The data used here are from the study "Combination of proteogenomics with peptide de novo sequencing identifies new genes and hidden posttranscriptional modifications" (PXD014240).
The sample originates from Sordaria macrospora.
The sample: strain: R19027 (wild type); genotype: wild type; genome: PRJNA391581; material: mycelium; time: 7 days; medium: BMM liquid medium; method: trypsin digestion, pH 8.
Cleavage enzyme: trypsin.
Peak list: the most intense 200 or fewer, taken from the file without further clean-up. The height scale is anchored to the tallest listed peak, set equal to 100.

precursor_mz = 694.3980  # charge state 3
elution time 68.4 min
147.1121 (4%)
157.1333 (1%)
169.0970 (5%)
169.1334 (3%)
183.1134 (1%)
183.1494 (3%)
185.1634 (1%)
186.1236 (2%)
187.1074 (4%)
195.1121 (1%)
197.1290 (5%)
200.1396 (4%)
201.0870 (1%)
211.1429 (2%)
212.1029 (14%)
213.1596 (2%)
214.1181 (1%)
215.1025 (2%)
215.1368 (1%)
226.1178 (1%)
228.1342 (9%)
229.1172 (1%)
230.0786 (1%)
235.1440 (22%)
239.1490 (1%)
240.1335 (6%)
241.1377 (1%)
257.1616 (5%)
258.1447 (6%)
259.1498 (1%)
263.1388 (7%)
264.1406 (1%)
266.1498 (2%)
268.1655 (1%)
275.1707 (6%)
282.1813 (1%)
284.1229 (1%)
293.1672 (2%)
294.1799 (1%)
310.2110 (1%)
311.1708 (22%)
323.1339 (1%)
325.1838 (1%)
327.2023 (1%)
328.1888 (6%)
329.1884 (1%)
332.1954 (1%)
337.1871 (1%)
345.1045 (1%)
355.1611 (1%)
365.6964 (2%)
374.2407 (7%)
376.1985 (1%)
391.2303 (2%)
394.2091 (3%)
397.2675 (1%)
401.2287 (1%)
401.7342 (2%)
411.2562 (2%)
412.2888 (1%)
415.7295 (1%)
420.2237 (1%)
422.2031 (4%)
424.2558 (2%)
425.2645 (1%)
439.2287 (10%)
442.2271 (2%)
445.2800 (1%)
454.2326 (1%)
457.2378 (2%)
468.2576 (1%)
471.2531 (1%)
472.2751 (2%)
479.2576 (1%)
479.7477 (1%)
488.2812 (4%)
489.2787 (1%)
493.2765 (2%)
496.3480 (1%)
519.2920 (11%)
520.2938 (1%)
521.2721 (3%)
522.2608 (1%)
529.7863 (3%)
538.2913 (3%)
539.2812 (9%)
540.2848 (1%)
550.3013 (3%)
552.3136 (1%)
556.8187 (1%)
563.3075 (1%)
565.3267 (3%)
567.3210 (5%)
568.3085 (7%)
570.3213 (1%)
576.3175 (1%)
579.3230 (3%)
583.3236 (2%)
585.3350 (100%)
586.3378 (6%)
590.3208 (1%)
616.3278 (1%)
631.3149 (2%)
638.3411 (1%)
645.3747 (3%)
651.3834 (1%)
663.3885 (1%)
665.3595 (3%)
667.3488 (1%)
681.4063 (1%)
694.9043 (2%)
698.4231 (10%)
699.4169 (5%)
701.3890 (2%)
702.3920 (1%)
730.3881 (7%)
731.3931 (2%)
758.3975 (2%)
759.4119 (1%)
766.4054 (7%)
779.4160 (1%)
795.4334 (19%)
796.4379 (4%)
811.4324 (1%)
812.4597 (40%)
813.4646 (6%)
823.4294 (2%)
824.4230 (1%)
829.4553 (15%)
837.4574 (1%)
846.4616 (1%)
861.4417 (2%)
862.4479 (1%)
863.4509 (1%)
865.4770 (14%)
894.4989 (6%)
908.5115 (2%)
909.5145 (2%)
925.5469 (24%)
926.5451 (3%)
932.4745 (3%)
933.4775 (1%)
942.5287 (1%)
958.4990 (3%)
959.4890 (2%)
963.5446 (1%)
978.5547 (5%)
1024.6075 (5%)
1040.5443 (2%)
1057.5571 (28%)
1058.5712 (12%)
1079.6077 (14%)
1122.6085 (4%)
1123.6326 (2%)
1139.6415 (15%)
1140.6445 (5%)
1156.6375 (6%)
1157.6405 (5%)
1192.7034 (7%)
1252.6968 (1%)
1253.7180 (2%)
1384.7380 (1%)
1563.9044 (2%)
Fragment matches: y1 (147.1121) | y2 (275.1707) | y3 (374.2407) | y4 (488.2812) | y5 (585.3350) | y5^2 (293.1672) | y6 (698.4231) | y7 (812.4597) | y8 (925.5469) | y9 (1024.6075) | y10 (1139.6415) | y10^2 (570.3213) | b2 (263.1388) | b3 (391.2303) | b4 (519.2920) | b6 (730.3881) | b6^2 (365.6964) | b7 (829.4553) | b8 (942.5287) | b9 (1057.5571) | b10 (1156.6375) | y2-H2O (257.1616) | y2-NH3 (258.1447) | y4-NH3 (471.2531) | y5-NH3 (568.3085) | y7-NH3 (795.4334) | y8-NH3 (908.5115) | y10-NH3 (1122.6085) | y15-NH3^2 (837.4574) | b7-H2O (811.4324) | b9-NH3 (1040.5443) | b11-NH3 (1252.6968) | a2 (235.1440) | a6 (702.3920) | int IP-CO (183.1494) | int VL-CO (185.1634) | int NV-CO (186.1236) | int DV-CO (187.1074) | int LN-CO (200.1396) | int IP (211.1429) | int PN (212.1029) | int VL (213.1596) | int NV (214.1181) | int DV (215.1025) | int QP (226.1178) | int LN (228.1342) | int LD (229.1172) | int PNV (311.1708) | int NIP (325.1838) | int NVL (327.2023) | int VLD (328.1888) | int YKQ (420.2237) | int PNVL (424.2558) | int QPNV (439.2287) | int NVLD (442.2271) | int KQPN (468.2576) | int PNVLD (539.2812) | y2-NH3 13C (259.1498) | b2 13C (264.1406) | b4 13C (520.2938) | int PNVLD 13C (540.2848) | y5 13C (586.3378) | b6 13C (731.3931) | y7-NH3 13C (796.4379) | y7 13C (813.4646) | y8-NH3 13C (909.5145) | y8 13C (926.5451) | y10 13C (1140.6445) | b10 13C (1157.6405)
Sequence: VYKQPNVLDVLNIPNVQK
Probability: 0.99
Mods: none
Molecular formula: C95H157N25O27
Intensity explained: 70%
Cleavages seen: 15 of 17
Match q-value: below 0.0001
Source protein: Dynein heavy chain, cytoplasmic (SMACR_00761, A0A8S9A2I0)
Protein positions: 1626-1643
Organism: Sordaria macrospora
Neutral mass: 2080.172 Da
Stretches of unproven order: V1-Y2, P5-N6